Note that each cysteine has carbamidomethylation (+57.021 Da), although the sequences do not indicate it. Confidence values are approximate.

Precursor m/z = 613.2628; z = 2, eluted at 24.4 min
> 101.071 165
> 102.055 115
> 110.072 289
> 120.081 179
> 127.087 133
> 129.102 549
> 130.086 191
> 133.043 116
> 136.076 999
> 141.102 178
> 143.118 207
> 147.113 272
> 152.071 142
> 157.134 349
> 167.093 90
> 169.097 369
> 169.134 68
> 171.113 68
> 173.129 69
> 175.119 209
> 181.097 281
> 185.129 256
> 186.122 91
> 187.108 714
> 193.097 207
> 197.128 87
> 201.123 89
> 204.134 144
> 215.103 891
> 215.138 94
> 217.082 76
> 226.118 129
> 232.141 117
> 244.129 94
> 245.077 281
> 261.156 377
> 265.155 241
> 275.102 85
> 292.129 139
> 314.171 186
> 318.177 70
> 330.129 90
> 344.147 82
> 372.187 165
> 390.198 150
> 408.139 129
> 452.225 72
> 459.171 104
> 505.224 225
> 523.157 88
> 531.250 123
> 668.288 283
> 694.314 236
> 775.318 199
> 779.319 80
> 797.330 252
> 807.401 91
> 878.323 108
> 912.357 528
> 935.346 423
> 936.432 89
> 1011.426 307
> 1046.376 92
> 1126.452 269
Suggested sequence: VDVDEYDENK
Match probability: 99%
Modified residues: none
Chemical formula: C51H76N12O23
Mass error: -2.9 ppm
Intensity explained: 55%
Cleavages seen: 9 of 9
Neutral mass: 1224.511 Da
Ion assignments:
ion	m/z
immonium E	102.055
y1-H2O	129.102
y1-NH3	130.086
immonium Y	136.076
y1	147.113
a2	187.108
b2	215.103
int(DE-CO)	217.082
y2-NH3	244.129
int(DE)	245.077
y2	261.156
b3	314.171
int(DVD)	330.129
int(VDE)	344.147
y3-H2O	372.187
y3	390.198
int(DEY)	408.139
int(DVDE)	459.171
y4	505.224
y5	668.288
y6-H2O	779.319
y6	797.330
y7	912.357
y8	1011.426
y9	1126.452

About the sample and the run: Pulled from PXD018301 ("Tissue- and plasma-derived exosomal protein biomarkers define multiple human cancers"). Species listed for the study: Homo sapiens and Mus musculus. Conditions of this sample: strain: 4T1 (breast cancer cell line); material: exosomes from cell culture supernatant; extract: sequential ultracentrifugation, tryptic digest. For digestion, trypsin was used. Which fragmentation method? HCD.